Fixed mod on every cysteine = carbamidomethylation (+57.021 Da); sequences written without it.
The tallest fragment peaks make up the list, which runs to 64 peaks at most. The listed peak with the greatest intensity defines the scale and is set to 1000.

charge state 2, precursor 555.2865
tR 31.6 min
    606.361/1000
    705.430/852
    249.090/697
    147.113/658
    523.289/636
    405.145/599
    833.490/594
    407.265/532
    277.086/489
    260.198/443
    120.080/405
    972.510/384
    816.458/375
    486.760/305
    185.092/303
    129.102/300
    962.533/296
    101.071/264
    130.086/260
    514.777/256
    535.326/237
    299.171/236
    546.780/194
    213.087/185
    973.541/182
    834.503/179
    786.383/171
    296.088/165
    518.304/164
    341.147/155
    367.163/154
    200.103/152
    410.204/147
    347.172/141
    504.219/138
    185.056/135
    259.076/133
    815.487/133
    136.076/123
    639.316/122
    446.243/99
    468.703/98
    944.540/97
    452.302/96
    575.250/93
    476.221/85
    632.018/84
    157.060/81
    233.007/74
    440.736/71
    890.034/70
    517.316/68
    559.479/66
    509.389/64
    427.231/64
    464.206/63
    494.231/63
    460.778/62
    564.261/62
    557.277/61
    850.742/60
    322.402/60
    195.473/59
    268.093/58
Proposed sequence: M[Oxidation]EQVAQFLK
Confidence: secure
Modifications: oxidation on M1 | Chemical formula: C49H80N12O15S | Share of listed intensity explained: 73% | Bonds covered: 8 of 8 | Taxon: Homo sapiens | Observed mass: 1108.558 Da | Residues whose order the peaks leave open: none
Labelled peaks:
    606.361/1000 y5
    705.430/852 y6
    249.090/697 a2
    147.113/658 y1
    523.289/636 p-CH4SO++
    405.145/599 b3
    833.490/594 y7
    407.265/532 y3
    277.086/489 b2
    260.198/443 y2
    120.080/405 imm(F)
    972.510/384 ?
    816.458/375 y7-NH3
    486.760/305 ?
    185.092/303 ?
    129.102/300 y1-H2O
    962.533/296 y8
    101.071/264 imm(Q)
    130.086/260 y1-NH3
    514.777/256 ?
    535.326/237 y4
    299.171/236 internal QVA
    546.780/194 p-NH3++
    213.087/185 b2-CH4SO
    973.541/182 ?
    834.503/179 ?
    786.383/171 b7-CH4SO
    296.088/165 ?
    518.304/164 y4-NH3
    341.147/155 b3-CH4SO
    367.163/154 ?
    200.103/152 internal AQ
    410.204/147 ?
    347.172/141 internal AQF
    504.219/138 b4
    185.056/135 ?
    259.076/133 b2-H2O
    815.487/133 ?
    136.076/123 ?
    639.316/122 ?
    446.243/99 internal VAQF
    468.703/98 ?
    944.540/97 ?
    452.302/96 ?
    575.250/93 b5
    476.221/85 a4
    632.018/84 ?
    157.060/81 ?
    233.007/74 ?
    440.736/71 ?
    890.034/70 ?
    517.316/68 y4-H2O
    559.479/66 ?
    509.389/64 ?
    427.231/64 internal QVAQ
    464.206/63 ?
    494.231/63 ?
    460.778/62 ?
    564.261/62 ?
    557.277/61 ?
    850.742/60 ?
    322.402/60 ?
    195.473/59 ?
    268.093/58 ?

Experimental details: Origin (species): Homo sapiens. Fragmentation by HCD.